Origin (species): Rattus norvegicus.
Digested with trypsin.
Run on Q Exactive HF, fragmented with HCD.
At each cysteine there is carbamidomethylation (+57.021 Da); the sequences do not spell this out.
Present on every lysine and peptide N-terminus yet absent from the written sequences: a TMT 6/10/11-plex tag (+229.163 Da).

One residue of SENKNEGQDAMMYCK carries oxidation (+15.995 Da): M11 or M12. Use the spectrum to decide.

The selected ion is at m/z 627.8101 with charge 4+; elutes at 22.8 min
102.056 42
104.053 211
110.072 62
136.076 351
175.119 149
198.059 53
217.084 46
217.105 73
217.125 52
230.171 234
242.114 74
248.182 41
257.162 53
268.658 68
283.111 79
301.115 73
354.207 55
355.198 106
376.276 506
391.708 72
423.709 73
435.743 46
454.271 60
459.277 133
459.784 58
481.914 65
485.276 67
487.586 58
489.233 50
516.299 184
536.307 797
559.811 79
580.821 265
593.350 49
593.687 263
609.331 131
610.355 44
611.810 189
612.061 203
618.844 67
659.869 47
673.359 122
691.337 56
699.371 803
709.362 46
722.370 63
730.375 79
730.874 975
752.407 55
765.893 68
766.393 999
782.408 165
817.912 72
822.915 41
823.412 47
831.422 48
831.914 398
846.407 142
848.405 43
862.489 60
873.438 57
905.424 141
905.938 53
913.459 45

M12 is the modified position, so the peptide reads SENKNEGQDAMM[Oxidation]YCK. Modification at M12 explains y4^2 at 423.709, b11^2 at 831.914 and y4 at 846.407; modification at M11 does not.

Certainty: 99%
Marked peaks: 376.28 = y1; 536.31 = y2; 268.66 = y2^2; 699.37 = y3; 846.41 = y4; 423.71 = y4^2; 459.28 = b4^2; 516.30 = b5^2; 580.82 = b6^2; 609.33 = b7^2; 673.36 = b8^2; 730.87 = b9^2; 766.39 = b10^2; 831.91 = b11^2; 905.42 = b12^2; 782.41 = y4-CH4SO; 391.71 = y4-CH4SO^2; 822.92 = b11-H2O^2; 611.81 = prec-CH4SO^4; 301.12 = int. NEG; 102.06 = Imm-E; 104.05 = Imm-M; 136.08 = Imm-Y; 230.17 = whole tag; 612.06 = prec-CH4SO^4 isotope; 823.41 = b11-H2O^2 isotope